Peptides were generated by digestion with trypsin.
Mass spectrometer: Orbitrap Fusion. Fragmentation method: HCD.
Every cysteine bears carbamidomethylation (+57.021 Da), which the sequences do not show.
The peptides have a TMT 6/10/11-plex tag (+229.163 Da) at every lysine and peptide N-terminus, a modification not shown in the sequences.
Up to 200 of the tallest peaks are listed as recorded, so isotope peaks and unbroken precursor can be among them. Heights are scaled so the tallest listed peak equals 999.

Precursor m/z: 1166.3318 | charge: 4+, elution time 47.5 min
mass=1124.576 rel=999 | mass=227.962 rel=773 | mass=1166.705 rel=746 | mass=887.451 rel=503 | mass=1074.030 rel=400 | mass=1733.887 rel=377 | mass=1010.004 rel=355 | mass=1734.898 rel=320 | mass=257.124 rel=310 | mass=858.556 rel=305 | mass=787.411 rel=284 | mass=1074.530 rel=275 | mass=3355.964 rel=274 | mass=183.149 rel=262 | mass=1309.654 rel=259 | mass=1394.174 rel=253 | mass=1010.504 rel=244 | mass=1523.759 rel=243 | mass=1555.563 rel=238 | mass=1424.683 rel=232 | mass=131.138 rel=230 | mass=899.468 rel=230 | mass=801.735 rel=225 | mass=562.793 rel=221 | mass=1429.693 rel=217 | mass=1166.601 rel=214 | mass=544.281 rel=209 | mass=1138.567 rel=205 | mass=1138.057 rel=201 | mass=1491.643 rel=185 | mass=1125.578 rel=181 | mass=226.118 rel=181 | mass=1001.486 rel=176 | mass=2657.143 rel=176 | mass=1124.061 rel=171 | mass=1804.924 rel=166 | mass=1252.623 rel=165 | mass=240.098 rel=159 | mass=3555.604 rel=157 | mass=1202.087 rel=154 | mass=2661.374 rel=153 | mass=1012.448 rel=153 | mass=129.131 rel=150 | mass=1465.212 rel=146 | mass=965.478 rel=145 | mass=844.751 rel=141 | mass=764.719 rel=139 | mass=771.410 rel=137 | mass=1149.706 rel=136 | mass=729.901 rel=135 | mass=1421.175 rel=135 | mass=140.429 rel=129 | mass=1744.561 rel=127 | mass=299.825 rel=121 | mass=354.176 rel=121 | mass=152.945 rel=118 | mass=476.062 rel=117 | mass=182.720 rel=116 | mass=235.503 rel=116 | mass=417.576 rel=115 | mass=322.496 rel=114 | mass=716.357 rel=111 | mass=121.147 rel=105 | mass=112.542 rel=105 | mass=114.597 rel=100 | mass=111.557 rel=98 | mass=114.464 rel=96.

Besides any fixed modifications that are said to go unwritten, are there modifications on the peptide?
Negative.

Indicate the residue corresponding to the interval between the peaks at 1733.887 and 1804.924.
Gap of 71.037 observed, consistent with residue mass 71.037 for alanine (A).

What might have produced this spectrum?
RKDGEVEGEDAESSAQQQQQQAAPIVDGQPQQQVQSGPR - high

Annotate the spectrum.
129.131 reporter ion, 131.138 reporter ion, 226.118 int. QP, 257.124 int. QQ, 354.176 int. QPQ, 544.281 y5+, 562.793 y10++, 716.357 b16+++, 729.901 b9++, 771.410 y7+, 787.411 b10++, 801.735 b18+++, 858.556 b3+, 887.451 b12++, 899.468 y8+, 965.478 b14-H2O++, 1001.486 b15-NH3++, 1010.004 b15++, 1010.504 b15++ 13C, 1074.030 b16++, 1074.530 b16++ 13C, 1124.576 y10+, 1125.578 y10+ 13C, 1138.057 b17++, 1138.567 b17++ 13C, 1202.087 b18++, 1252.623 y11+, 1309.654 y12+, 1394.174 b21++, 1421.175 b22-NH3++, 1424.683 y13+, 1429.693 b22++, 1465.212 b23++, 1523.759 y14+, 1733.887 y16+, 1734.898 y16+ 13C, 1804.924 y17+

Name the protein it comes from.
Y-box protein (yps, O46173), residues 158 to 196.